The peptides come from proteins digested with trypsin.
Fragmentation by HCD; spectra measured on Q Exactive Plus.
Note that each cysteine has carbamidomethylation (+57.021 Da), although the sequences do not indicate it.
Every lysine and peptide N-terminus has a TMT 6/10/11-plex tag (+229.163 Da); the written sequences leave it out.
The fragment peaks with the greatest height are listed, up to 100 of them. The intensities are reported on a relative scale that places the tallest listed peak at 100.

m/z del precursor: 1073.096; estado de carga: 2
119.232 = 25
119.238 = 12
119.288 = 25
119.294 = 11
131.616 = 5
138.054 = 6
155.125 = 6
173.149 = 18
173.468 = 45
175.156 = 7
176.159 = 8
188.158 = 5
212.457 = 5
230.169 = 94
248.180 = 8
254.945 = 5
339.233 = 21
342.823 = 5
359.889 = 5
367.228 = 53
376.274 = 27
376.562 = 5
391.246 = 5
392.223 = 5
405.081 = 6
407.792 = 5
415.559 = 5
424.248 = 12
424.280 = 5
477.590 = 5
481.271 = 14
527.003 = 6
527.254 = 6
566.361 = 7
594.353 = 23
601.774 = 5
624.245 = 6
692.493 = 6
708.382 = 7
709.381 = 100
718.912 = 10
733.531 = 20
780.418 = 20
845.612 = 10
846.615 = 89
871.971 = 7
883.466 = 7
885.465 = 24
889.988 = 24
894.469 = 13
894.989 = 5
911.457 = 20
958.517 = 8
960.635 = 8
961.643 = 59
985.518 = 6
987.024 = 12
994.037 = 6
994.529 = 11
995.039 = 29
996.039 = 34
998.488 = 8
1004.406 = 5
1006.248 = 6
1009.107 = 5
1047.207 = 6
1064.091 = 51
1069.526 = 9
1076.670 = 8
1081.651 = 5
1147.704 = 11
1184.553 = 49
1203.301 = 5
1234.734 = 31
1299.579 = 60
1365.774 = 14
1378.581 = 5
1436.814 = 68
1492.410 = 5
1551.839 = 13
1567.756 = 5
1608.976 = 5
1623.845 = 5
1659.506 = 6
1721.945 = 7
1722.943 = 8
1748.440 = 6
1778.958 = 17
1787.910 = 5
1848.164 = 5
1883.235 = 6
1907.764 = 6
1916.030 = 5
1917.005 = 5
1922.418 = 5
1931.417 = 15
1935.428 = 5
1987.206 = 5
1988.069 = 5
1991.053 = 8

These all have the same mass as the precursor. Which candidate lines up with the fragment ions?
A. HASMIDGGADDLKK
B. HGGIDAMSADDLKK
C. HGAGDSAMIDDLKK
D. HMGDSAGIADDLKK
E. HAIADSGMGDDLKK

(B)
Matched b and y ions by option: 14 for A, 26 for B, 14 for C, 14 for D and 12 for E.

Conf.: 0.99
Fragment annotation: 376.274 -> y1, 733.531 -> y2, 846.615 -> y3, 961.643 -> y4, 1076.670 -> y5, 1147.704 -> y6, 1234.734 -> y7, 1365.774 -> y8, 1436.814 -> y9, 718.912 -> y9²⁺, 1551.839 -> y10, 1721.945 -> y12, 1778.958 -> y13, 889.988 -> y13²⁺, 367.228 -> b1, 424.248 -> b2, 481.271 -> b3, 594.353 -> b4, 709.381 -> b5, 780.418 -> b6, 911.457 -> b7, 998.488 -> b8, 1069.526 -> b9, 1184.553 -> b10, 1299.579 -> b11, 885.465 -> b13²⁺, 339.233 -> a1, 566.361 -> a4, 883.466 -> a7, 1064.091 -> parent-H2O²⁺, 230.169 -> intact tag, 1722.943 -> y12 13C